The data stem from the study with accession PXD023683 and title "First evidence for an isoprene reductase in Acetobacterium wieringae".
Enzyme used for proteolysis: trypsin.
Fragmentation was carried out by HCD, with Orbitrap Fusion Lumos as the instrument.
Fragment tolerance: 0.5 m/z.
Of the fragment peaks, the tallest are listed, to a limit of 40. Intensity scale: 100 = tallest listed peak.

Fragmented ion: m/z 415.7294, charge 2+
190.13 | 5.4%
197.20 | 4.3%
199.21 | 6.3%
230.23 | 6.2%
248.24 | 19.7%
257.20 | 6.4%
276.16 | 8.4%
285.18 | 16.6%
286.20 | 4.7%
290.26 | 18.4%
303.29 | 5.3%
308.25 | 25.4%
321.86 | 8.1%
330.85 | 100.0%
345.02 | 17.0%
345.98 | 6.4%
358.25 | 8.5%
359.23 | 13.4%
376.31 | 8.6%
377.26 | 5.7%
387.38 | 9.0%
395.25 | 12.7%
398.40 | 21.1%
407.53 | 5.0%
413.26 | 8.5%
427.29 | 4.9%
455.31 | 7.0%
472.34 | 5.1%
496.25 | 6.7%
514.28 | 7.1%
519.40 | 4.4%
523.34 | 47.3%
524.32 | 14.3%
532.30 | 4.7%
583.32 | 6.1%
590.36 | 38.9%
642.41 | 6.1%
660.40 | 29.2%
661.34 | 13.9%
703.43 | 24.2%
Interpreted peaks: 248.24 = y2, 376.31 = y3, 523.34 = y4, 660.40 = y5, 330.85 = y5++, 387.38 = y6++, 308.25 = b3, 455.31 = b4, 583.32 = b5, 230.23 = y2-H2O, 358.25 = y3-H2O, 359.23 = y3-NH3, 642.41 = y5-H2O, 321.86 = y5-H2O++, 290.26 = b3-H2O, 427.29 = a4, 524.32 = y4 13C, 661.34 = y5 13C
Candidate: GLHFQTK - 99%
PTMs: none
Formula: C38H59N11O10
Error: -0.5 ppm
Intensity explained: 61%
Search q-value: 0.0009
Residues the ladder does not order: T6-K7